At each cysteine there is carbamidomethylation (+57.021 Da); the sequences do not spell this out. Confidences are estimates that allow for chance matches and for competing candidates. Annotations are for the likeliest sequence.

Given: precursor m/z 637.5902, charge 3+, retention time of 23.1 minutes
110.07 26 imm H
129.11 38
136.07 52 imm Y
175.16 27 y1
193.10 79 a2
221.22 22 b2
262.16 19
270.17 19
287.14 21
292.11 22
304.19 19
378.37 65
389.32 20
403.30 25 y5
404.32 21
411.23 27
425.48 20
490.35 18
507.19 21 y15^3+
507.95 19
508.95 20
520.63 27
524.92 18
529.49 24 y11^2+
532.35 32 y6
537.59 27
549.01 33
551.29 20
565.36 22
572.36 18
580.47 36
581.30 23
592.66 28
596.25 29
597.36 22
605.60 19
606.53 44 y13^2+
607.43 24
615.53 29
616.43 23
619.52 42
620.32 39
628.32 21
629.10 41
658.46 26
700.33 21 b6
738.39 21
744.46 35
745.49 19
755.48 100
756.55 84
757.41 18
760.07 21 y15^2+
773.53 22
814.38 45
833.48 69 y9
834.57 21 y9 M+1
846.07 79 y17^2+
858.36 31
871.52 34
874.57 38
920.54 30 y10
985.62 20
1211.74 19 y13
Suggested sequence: GYGDCM(ox)PGHSPGFEGGGGR, firm, 99%
Mods: oxidation on M6
Mass error: +0.8 ppm
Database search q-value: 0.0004
Protein's organism: Toxoplasma gondii
Precursor neutral mass: 1909.749 Da

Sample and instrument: The sample was sourced from Toxoplasma gondii. The proteins were cleaved with trypsin. Mass spectrometer: Orbitrap Eclipse. The fragment scans are low resolution (about ±0.5 m/z).